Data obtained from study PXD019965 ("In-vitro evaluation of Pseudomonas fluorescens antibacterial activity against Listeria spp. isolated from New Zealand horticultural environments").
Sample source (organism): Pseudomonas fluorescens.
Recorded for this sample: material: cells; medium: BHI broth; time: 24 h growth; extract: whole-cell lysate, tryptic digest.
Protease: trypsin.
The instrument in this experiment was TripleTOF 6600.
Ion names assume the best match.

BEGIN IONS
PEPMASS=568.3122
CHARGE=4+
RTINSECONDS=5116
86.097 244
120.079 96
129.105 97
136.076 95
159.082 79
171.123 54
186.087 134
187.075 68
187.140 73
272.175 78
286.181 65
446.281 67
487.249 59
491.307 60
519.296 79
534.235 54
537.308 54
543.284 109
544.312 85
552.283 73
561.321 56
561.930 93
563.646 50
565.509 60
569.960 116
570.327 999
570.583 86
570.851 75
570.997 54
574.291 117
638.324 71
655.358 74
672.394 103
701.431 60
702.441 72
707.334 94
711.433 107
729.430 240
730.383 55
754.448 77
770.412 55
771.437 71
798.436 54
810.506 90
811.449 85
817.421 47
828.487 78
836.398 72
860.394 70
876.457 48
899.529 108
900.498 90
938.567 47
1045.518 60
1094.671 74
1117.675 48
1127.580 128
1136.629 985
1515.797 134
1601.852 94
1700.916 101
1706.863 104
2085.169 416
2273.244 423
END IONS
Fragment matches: 446.281 -> y4, 1094.671 -> y10, 2085.169 -> y19, 186.087 -> b2, 655.358 -> b6, 811.449 -> b8, 638.324 -> b6-NH3, 86.097 -> imm(L/I), 120.079 -> imm(F), 136.076 -> imm(Y)
First choice: ANPKPFVGYSDITALHLAISR
Probability: 0.90
Chemical formula: C104H164N28O29 | Precursor mass error: -1.0 ppm | Intensity explained: 17% | Backbone bonds with an ion: 5 of 20